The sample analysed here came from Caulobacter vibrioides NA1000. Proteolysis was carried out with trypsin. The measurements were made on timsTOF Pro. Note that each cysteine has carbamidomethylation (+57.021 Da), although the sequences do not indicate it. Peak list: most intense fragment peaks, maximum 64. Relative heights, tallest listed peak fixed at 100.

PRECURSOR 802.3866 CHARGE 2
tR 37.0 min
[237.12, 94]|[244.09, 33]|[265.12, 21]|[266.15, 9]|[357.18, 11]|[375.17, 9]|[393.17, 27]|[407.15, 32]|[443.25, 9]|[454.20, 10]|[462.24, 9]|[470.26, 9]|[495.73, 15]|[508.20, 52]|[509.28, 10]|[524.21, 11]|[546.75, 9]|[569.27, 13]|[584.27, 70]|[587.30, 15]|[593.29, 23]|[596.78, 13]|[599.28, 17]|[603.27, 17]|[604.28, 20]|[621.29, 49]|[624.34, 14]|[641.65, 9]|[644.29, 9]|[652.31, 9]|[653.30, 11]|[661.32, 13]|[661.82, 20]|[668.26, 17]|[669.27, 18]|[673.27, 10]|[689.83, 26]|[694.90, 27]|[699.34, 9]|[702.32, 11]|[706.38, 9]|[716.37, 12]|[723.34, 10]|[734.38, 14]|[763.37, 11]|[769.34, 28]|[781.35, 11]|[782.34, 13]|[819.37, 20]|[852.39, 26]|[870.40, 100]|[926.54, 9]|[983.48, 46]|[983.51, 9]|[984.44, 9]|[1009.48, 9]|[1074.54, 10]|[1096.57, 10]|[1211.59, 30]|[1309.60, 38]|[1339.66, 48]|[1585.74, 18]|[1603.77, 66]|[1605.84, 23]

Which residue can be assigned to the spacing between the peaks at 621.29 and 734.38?
The residue mass of leucine or isoleucine (L/I) is 113.08, which matches the gap of 113.09.

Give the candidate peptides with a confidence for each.
TYQDLLTNAHDEAL - very high

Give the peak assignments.
y5: 584.27
y7: 769.34
y8: 870.40
y9: 983.48
y10: 1096.57
y11: 1211.59
y12: 1339.66
b2: 265.12
b3: 393.17
b4: 508.20
b5: 621.29
b6: 734.38
y8-H2O: 852.39
y12-H2O++: 661.32
y12-NH3++: 661.82
b3-H2O: 375.17
b5-H2O: 603.27
b6-H2O: 716.37
a2: 237.12
a5: 593.29
a6: 706.38
int(QDL): 357.18
int(YQD): 407.15
int(DLLT): 443.25
int(QDLL): 470.26

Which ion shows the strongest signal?
m/z 870.40 is due to y8, that is, the last 8 residues (TNAHDEAL), charge 1+.